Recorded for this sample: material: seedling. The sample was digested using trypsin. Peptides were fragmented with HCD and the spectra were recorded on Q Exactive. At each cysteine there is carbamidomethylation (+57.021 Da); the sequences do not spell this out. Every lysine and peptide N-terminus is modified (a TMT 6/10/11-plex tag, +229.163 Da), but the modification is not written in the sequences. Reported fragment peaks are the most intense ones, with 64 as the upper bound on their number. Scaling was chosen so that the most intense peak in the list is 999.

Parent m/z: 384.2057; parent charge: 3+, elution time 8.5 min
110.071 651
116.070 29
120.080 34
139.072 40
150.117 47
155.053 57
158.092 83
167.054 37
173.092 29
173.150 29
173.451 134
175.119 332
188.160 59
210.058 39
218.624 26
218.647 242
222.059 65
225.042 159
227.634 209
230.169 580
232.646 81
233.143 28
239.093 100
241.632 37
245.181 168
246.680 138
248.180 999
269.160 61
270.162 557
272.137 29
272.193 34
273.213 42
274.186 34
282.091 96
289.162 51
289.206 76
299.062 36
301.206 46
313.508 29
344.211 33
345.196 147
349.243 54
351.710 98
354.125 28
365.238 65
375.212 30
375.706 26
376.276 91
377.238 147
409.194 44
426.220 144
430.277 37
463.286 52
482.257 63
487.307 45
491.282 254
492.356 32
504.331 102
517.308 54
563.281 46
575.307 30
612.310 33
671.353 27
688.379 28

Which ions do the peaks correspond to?
175.119 = y1 | 289.162 = y2 | 426.220 = y3 | 563.281 = y4 | 377.238 = b1 | 491.282 = b2 | 158.092 = y1-NH3 | 272.137 = y2-NH3 | 409.194 = y3-NH3 | 349.243 = a1 | 463.286 = a2 | 110.071 = imm(H) | 120.080 = imm(F) | 230.169 = intact tag

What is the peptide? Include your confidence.
FNPHHNR (near certain)

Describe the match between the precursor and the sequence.
Against the calculated m/z of 384.2071, the error is -3.6 ppm.

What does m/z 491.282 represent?
That's b2 at m/z 491.282, in other words the first 2 residues (FN), charge 1+.

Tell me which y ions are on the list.
y1, y2, y3 and y4.